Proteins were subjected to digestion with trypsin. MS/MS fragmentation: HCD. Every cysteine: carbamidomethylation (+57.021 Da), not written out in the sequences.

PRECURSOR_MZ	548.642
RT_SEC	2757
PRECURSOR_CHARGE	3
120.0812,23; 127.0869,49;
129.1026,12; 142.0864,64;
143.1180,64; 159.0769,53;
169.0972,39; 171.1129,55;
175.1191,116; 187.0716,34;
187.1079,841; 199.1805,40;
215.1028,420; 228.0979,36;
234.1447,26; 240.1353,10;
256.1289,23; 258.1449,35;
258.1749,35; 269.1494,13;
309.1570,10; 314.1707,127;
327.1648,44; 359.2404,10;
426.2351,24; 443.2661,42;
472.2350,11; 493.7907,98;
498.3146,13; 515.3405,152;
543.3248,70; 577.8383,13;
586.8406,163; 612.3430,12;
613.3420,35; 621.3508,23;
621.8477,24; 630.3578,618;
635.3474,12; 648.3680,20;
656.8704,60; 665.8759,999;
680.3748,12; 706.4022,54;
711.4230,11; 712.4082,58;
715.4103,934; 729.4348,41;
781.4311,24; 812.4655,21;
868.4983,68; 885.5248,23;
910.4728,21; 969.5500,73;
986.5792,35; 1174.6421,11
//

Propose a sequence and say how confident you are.
- DVVASSVTGVVDLARR - confident

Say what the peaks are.
175.1191 y1, 515.3405 y4, 258.1749 y4^2, 729.4348 y6, 885.5248 y8, 443.2661 y8^2, 986.5792 y9, 493.7907 y9^2, 543.3248 y10^2, 586.8406 y11^2, 665.8759 y13^2, 715.4103 y14^2, 215.1028 b2, 314.1707 b3, 472.2350 b5, 498.3146 y4-NH3, 613.3420 y5-NH3, 711.4230 y6-H2O, 712.4082 y6-NH3, 868.4983 y8-NH3, 969.5500 y9-NH3, 577.8383 y11-H2O^2, 621.3508 y12-H2O^2, 621.8477 y12-NH3^2, 656.8704 y13-H2O^2, 706.4022 y14-H2O^2, 187.1079 a2, 143.1180 internal VA-CO, 159.0769 internal AS, 171.1129 internal VA, 240.1353 internal VAS-H2O, 258.1449 internal VAS

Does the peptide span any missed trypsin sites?
Missed cleavages: 1; C-terminal to R15.

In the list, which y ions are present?
y1, y4, y6, y8, y9, y10, y11, y13 and y14.

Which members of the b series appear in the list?
b2, b3 and b5.

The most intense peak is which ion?
The ion y13^2 accounts for m/z 665.8759: the last 13 residues (ASSVTGVVDLARR), charge 2+.